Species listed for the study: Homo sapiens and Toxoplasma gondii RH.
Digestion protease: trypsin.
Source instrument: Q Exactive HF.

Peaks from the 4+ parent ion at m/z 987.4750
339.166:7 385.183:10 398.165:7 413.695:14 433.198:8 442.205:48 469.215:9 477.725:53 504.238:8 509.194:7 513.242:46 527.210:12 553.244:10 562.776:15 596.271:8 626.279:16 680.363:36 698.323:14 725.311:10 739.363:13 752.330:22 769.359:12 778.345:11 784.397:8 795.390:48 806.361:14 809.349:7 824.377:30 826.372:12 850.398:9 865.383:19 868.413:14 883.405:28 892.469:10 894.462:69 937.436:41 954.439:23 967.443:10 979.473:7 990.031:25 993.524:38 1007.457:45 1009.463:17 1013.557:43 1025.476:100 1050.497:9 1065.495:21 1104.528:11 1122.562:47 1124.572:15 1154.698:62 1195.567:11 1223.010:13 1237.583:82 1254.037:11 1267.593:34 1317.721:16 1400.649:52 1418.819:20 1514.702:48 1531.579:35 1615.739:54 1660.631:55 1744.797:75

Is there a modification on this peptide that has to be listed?
No reportable modification.

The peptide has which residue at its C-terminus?
Lysine, i.e. K.

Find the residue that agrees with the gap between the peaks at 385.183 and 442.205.
The interval measures 57.022 and matches glycine (G), residue mass 57.021.

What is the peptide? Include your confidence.
1. QQQGQQAGGAAVAAPTPANDEVIETNYDEVVDSFDALK: confident, 99%

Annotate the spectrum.
385.18,b_3
398.17,int PAND
442.21,b_4
527.21,int PANDE
553.24,b_5-NH3
596.27,int PTPAND
626.28,int PANDEV
680.36,y_6
698.32,b_6
752.33,b_7-NH3
769.36,b_7
795.39,y_7
809.35,b_8-NH3
826.37,b_8
865.38,b_9-H2O
883.41,b_9
894.46,y_8
954.44,b_10
993.52,y_9
1007.46,b_11-H2O
1025.48,b_11
1122.56,y_10
1237.58,y_11
1400.65,y_12
1514.70,y_13
1615.74,y_14
1744.80,y_15

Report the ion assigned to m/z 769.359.
The identity of the m/z 769.359 peak is b_7: the first 7 residues (QQQGQQA), charge 1+.

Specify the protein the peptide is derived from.
RNA helicase (BN1205_001330, A0A0F7VFL4, Toxoplasma gondii), residues 8 to 45.